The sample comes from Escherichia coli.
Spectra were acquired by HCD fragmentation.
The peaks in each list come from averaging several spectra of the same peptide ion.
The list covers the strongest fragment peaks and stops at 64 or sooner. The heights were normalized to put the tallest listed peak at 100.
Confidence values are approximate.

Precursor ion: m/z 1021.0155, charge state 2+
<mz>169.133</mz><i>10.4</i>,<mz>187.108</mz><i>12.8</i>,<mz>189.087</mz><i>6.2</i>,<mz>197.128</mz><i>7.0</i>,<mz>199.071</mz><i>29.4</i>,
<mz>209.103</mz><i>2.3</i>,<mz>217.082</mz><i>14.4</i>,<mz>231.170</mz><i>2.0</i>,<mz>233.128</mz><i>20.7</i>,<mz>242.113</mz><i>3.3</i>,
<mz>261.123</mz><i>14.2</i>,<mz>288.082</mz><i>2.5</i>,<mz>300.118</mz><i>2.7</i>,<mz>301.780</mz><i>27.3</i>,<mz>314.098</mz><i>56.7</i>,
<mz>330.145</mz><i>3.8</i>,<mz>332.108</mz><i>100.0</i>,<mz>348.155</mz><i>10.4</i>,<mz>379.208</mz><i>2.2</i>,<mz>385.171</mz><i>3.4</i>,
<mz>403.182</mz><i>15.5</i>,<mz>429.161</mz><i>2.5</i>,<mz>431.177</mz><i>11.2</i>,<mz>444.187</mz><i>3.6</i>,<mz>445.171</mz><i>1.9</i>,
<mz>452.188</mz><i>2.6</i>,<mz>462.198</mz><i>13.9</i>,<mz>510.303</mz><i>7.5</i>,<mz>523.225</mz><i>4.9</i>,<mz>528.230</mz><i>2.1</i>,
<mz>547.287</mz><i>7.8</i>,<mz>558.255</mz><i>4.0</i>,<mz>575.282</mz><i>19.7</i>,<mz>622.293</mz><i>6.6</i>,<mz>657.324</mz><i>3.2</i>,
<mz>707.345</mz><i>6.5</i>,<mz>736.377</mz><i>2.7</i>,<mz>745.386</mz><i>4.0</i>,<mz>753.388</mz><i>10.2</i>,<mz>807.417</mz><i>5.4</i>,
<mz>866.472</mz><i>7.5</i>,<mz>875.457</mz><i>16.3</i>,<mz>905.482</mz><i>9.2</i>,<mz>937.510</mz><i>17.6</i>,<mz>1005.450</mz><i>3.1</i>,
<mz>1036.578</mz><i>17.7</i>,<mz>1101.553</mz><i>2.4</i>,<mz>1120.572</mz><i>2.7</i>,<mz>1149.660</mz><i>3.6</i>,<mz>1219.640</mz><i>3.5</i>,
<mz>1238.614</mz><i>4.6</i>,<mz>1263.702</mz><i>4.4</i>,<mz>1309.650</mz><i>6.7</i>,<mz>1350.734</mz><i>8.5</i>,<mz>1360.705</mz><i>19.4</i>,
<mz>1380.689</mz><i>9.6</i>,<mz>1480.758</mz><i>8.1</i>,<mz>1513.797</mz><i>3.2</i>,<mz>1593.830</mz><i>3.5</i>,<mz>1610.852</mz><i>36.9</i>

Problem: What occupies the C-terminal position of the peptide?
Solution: Leucine or isoleucine, written L/I.

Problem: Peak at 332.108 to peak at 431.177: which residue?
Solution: The spacing of 99.069 matches valine (V), whose residue mass is 99.068.

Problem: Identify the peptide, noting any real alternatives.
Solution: DTDVPYSNIVALNEHAAVL (99%)

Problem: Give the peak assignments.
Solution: 169.13 (internal-VP-CO) | 189.09 (a(2)) | 197.13 (internal-VP) | 199.07 (b(2)-H2O) | 209.10 (internal-HA) | 217.08 (b(2)) | 231.17 (y(2)) | 233.13 (internal-PY-CO) | 261.12 (internal-PY) | 314.10 (b(3)-H2O) | 330.15 (internal-PYS-H2O) | 332.11 (b(3)) | 348.16 (internal-PYS) | 379.21 (internal-HAAV) | 403.18 (a(4)) | 431.18 (b(4)) | 452.19 (internal-NEHA) | 462.20 (internal-PYSN) | 510.30 (y(5)) | 528.23 (b(5)) | 575.28 (internal-PYSNI) | 753.39 (y(7)) | 866.47 (y(8)) | 937.51 (y(9)) | 1005.45 (b(9)) | 1036.58 (y(10)) | 1149.66 (y(11)) | 1263.70 (y(12)) | 1350.73 (y(13)) | 1513.80 (y(14)) | 1593.83 (y(15)-NH3) | 1610.85 (y(15))

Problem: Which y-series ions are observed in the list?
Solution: y2, y5, y7, y8, y9, y10, y11, y12, y13, y14 and y15.

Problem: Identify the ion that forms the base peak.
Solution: m/z 332.108 is due to b(3), that is, the first 3 residues (DTD), charge 1+.

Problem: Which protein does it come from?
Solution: Xaa-Pro dipeptidase (pepQ, P21165), residues 209 to 227.

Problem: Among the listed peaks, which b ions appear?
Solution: b2, b3, b4, b5 and b9.